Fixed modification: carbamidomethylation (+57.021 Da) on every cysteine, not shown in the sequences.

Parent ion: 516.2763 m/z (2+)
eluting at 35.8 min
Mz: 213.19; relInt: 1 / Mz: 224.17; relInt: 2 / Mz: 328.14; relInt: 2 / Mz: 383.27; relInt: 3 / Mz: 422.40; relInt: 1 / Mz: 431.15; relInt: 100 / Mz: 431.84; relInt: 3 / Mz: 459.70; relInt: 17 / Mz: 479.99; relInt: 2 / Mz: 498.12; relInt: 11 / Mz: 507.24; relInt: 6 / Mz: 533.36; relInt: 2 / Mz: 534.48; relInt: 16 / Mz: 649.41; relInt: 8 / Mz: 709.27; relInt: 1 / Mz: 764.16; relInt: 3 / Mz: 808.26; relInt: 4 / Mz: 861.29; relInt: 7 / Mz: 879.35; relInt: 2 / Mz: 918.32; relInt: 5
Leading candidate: LGPDDPNVAK[+6.0201] - 99%
Modified residues: a heavy SILAC label on K10
Calculated monoisotopic mass: 1030.5391 Da
Matched intensity: 91%
Cleavages seen: 8 of 9
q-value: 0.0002
Order not shown by the fragments: P6-N7
Labelled peaks: 431.15 -> y8^2, 459.70 -> y9^2, 534.48 -> y5, 498.12 -> b5, 649.41 -> y6, 507.24 -> precursor-18^2, 918.32 -> y9, 808.26 -> b8, 383.27 -> b4, 764.16 -> y7, 479.99 -> b5-18, 879.35 -> b9, 224.17 -> y2, 709.27 -> b7

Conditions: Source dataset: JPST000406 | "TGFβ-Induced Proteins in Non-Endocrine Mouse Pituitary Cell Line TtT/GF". The analysed material came from Mus musculus. Sample details: strain: TtT/GF; material: cultured cells; silac mix: vehicle (light) and SB431542 TGFβ receptor I inhibitor (heavy); fraction: fraction 1. Peptides were generated by digestion with trypsin. The experiment used LTQ Orbitrap as its mass spectrometer. Low-resolution MS/MS; allow 0.5 m/z on fragment masses.